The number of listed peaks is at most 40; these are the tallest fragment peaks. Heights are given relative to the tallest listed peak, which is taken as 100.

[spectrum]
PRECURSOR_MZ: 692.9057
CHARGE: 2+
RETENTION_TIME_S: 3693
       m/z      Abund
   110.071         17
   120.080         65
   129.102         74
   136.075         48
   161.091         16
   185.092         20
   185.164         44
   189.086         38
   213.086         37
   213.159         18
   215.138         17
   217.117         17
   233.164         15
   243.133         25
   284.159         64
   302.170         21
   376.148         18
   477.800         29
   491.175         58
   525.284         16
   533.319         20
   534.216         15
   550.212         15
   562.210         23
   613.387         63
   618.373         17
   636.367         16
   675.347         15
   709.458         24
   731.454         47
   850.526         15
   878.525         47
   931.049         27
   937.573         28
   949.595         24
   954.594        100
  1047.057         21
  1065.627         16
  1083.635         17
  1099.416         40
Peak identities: 954.594: y8, 284.159: b3-H2O, 189.086: b2, 477.800: y8 2+, 937.573: y8-NH3, 709.458: internal-PLKKLE, 302.170: b3, 533.319: y9-H2O 2+, 1083.635: y9, 1065.627: y9-H2O, 161.091: a2
Ranking:
#1 STIEPLKKLENL: 0.90
Modified residues: none | Precursor mass error: -0.3 ppm | Intensity explained: 30% | Precursor neutral mass: 1383.797 Da | Order not fixed by the main ion series: S1-T2, P5-L12

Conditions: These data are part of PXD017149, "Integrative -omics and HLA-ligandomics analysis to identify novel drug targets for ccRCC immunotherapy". Sample source (organism): Homo sapiens. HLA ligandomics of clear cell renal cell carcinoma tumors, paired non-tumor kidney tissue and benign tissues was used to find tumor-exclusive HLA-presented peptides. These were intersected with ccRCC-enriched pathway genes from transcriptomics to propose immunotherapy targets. Prep note: protease digestion skipped. Peptides were fragmented with HCD and the spectra were recorded on LTQ Orbitrap.